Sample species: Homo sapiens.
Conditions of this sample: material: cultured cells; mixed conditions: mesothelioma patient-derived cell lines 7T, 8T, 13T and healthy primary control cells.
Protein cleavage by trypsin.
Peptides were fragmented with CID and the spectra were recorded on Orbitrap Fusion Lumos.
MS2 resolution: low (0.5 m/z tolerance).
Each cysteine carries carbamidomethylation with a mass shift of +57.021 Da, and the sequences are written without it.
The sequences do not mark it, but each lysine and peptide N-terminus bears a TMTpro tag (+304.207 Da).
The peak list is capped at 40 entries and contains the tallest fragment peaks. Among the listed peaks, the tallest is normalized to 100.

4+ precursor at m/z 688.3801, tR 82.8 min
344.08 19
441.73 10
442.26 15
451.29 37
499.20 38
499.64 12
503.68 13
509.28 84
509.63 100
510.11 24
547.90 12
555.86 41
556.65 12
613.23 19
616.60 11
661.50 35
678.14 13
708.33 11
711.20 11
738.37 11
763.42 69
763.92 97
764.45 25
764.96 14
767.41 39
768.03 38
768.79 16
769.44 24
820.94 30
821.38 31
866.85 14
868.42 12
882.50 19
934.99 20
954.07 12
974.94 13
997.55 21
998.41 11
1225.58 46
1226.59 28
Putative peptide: FMADIDLDPGCTLNKK [99%]
Monoisotopic mass: 2749.4964 Da
Precursor mass error: -1.9 ppm
Share of listed intensity explained: 51%
Bond coverage: 7 of 15
From protein: Threonine--tRNA ligase 1, cytoplasmic (TARS1, P26639)
Explained peaks:
* 451.29 = y(1)
* 509.63 = y(8)^3
* 547.90 = y(9)^3
* 555.86 = y(4)^2 or b(7)^2
* 613.23 = b(8)^2
* 661.50 = y(12)^3 or b(9)^2
* 763.92 = y(8)^2
* 767.41 = y(15)^3
* 769.44 = b(4)
* 820.94 = y(9)^2 or b(12)^2
* 868.42 = b(13)-18^2 or y(10)-18^2
* 882.50 = b(5)
* 997.55 = b(6)
* 998.41 = b(6)+i
* 1225.58 = b(8)
* 1226.59 = b(8)+i